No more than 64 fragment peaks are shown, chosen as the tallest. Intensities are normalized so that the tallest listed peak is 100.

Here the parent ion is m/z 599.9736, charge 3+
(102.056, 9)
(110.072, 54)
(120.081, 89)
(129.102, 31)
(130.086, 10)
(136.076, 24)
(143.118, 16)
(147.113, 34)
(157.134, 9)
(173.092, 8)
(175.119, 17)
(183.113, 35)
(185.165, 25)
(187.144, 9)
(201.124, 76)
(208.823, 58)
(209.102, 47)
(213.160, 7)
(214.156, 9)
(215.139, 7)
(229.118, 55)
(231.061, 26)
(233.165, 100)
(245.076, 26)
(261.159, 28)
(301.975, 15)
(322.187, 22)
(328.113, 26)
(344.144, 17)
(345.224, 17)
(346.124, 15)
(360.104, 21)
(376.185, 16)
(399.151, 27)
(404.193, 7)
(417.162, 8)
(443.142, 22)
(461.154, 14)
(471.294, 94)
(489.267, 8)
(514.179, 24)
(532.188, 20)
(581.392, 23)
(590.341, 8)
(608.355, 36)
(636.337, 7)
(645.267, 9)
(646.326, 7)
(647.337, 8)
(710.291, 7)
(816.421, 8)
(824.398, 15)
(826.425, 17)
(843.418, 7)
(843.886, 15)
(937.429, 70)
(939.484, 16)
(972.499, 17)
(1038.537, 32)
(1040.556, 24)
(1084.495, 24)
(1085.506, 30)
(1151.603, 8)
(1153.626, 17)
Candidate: IDDETALTLW[+31.9898]HPNLK
Confidence in the match: probable
Modifications: dioxidation on W10 | Formula: C80H124N20O27 | Intensity explained: 37% | Backbone bonds with an ion: 8 of 14 | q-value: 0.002 | Protein match: Probable fructokinase-1 (At2g31390, Q9SID0) | Organism: Arabidopsis thaliana | Order taken from the database: I1-D2, E4-A6, T8-L9, P12-L14
Fragment ions: y1 = 147.11, y4 = 471.29, y5 = 608.36, y6 = 826.43, y8 = 1040.56, y9 = 1153.63, b2 = 229.12, b3 = 344.14, b6 = 645.27, b9 = 972.50, y1-H2O = 129.10, y1-NH3 = 130.09, a2 = 201.12, internal-DET-H2O = 328.11, internal-DET = 346.12, internal-DDE = 360.10, internal-DETA = 417.16, internal-DDET = 461.15, imm E = 102.06, imm H = 110.07

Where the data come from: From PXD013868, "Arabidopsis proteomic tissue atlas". The sample analysed here came from Arabidopsis thaliana. Experimental condition: strain: Columbia-0; genotype: wild type. Enzymatic digestion was performed using trypsin. Instrument: Q Exactive HF (fragmentation by HCD).